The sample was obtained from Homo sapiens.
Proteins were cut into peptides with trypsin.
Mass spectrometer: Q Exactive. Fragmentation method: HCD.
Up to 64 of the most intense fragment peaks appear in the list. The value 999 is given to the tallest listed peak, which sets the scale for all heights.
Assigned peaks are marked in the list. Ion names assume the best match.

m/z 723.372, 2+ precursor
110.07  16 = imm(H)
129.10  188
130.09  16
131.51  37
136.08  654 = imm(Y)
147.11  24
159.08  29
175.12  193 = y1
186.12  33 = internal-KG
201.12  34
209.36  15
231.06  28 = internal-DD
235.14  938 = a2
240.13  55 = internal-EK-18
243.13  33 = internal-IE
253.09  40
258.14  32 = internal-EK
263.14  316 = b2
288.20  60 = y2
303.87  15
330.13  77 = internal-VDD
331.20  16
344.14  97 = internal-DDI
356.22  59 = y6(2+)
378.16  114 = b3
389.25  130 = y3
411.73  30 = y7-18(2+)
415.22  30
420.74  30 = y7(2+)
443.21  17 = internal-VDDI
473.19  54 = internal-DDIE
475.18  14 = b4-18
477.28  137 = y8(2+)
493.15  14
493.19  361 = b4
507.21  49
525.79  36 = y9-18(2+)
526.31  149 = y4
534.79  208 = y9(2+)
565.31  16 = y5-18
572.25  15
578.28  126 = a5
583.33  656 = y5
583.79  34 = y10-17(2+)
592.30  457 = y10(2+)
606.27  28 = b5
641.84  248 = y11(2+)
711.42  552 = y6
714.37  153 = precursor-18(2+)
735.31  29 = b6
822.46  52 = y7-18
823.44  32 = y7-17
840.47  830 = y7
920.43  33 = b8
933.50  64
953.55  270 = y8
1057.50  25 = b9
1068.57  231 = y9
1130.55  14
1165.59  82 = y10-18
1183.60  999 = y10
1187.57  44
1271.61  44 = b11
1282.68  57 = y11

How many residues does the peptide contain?
12 residues.

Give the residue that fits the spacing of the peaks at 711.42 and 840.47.
The gap amounts to 129.05; the matching residue is glutamate (E) at residue mass 129.04.

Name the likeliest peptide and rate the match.
* YVDDIEKGHTLR (almost certain)

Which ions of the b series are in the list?
b2, b3, b4, b5, b6, b8, b9 and b11.

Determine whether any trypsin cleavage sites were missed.
1 altogether: after K7.

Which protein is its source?
KN motif and ankyrin repeat domain-containing protein 2 (KANK2, Q63ZY3), residues 49 to 60.

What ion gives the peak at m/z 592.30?
m/z 592.30: y10(2+), the last 10 residues (DDIEKGHTLR), charge 2+.